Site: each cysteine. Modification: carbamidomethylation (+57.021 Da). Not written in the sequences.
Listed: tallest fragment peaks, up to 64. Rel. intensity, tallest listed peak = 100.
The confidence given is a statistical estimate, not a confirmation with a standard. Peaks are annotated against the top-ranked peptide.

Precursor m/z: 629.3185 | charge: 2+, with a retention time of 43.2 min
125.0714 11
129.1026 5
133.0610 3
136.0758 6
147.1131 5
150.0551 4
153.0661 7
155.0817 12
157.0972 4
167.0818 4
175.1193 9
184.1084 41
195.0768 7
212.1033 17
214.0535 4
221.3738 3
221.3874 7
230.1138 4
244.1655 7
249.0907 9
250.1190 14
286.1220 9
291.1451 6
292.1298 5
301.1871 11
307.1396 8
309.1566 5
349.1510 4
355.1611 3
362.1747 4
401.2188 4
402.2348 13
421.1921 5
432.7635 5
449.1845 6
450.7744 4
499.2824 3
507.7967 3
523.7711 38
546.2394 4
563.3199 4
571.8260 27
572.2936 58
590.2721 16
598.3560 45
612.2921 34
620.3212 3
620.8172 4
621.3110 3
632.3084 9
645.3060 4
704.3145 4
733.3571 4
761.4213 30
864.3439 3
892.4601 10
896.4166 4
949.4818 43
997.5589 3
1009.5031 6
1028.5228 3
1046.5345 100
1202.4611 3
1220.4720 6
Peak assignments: 1046.5345 y10 | 572.2936 y11^2+ | 598.3560 y6 | 949.4818 y9 | 184.1084 a2 | 523.7711 y10^2+ | 761.4213 y7 | 212.1033 b2 | 402.2348 y4 | 155.0817 int(PG) | 301.1871 y3 | 892.4601 y8 | 286.1220 int(PGM) | 195.0768 b2-NH3 | 244.1655 y2 | 136.0758 immonium Y | 291.1451 b3-H2O | 449.1845 int(PGMY) | 292.1298 b3-NH3 | 129.1026 y1-H2O | 309.1566 b3 | 147.1131 y1 | 645.3060 int(PGMYPV) | 349.1510 b4-NH3 | 546.2394 int(PPGMY) | 1028.5228 y10-H2O
Likeliest peptide: NPPGMYPVTGPK
Certainty: confident
Calculated mass: 1256.6223 Da
Matched intensity: 66%
Backbone bonds with an ion: 10 of 11
Order taken from the database: P7-V8

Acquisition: Sample organism: Homo sapiens. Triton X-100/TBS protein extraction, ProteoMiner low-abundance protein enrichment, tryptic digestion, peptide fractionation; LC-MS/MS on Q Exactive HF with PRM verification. Conditions of this sample: material: bladder tissue; method: LC-MS/MS, Q Exactive HF. The peptide ions were fragmented by HCD.